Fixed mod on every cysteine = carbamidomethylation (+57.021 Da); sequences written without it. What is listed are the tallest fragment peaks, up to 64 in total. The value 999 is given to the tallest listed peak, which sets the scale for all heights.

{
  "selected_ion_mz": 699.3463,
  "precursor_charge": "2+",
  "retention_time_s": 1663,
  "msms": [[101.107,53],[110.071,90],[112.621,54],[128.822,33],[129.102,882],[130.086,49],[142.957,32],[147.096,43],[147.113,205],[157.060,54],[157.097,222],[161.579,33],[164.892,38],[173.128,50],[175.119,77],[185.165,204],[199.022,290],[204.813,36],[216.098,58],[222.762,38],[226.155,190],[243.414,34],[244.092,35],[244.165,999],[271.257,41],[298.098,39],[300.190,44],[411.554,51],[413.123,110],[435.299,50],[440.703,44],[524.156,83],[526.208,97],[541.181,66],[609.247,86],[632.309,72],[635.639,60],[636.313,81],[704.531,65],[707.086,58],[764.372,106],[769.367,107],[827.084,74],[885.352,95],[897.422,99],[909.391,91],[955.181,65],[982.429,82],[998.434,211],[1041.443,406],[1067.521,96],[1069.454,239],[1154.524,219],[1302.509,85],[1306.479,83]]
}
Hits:
- GVSSGIQHCDIPK [99%]
PTMs: only the fixed ones
Calculated mass: 1396.6769 Da
Bonds covered: 8 of 12
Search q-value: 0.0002
Protein's organism: Schistosoma mansoni
Ions assigned:
m/z 101.107: imm(K)
m/z 110.071: imm(H)
m/z 129.102: a2
m/z 130.086: y1-NH3
m/z 147.113: y1
m/z 157.097: b2
m/z 226.155: y2-H2O
m/z 244.165: y2
m/z 298.098: internal HC
m/z 413.123: internal HCD
m/z 440.703: y7-NH3 2+
m/z 526.208: internal HCDI
m/z 541.181: internal QHCD
m/z 632.309: y5
m/z 769.367: y6
m/z 897.422: y7
m/z 909.391: b9-NH3
m/z 1041.443: b10
m/z 1067.521: y9
m/z 1154.524: b11

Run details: Source organism: Schistosoma mansoni. Sample details: material: esophageal fragment; time: adult, 45 days after mouse infection. Digestion protease: trypsin.